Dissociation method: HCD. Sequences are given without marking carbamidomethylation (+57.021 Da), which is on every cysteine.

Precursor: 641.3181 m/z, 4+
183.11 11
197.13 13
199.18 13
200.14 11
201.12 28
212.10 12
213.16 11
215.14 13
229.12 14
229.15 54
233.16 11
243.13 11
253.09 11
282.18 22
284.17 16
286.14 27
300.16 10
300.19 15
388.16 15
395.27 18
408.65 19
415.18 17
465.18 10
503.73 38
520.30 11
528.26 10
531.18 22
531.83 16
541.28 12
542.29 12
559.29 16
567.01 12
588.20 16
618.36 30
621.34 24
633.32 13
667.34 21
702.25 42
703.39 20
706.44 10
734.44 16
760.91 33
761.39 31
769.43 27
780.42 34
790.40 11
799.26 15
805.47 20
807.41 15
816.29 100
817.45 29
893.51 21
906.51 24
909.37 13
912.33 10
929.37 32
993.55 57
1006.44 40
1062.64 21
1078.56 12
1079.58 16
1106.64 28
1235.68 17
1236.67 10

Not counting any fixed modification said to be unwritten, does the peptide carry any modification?
Negative.

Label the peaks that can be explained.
[(183.11, "int. LS-H2O"), (197.13, "int. IT-H2O"), (201.12, "int. LS"), (215.14, "int. IT"), (229.12, "int. LD"), (243.13, "int. LE"), (253.09, "b2"), (284.17, "y2"), (286.14, "int. LDG"), (300.16, "int. GLE"), (388.16, "a3"), (408.65, "b7++"), (415.18, "int. DGLE"), (465.18, "b8++"), (520.30, "y4"), (531.18, "b4"), (588.20, "b5"), (621.34, "y5"), (702.25, "b6"), (703.39, "y13++"), (760.91, "y14++"), (799.26, "b7-NH3"), (805.47, "y7"), (816.29, "b7"), (817.45, "y15++"), (906.51, "y8"), (912.33, "b8-NH3"), (929.37, "b8"), (993.55, "y9"), (1106.64, "y10"), (1235.68, "y11")]

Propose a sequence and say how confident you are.
- HDYDGNNLLDGLELSTAITHVHK [99%]

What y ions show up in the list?
y2, y4, y5, y7, y8, y9, y10, y11, y13, y14 and y15.

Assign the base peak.
At m/z 816.29 the ion is b7, which denotes the first 7 residues (HDYDGNN), charge 1+.

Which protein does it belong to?
Multiple coagulation factor deficiency protein 2 (MCFD2, Q8NI22), residues 80 to 102.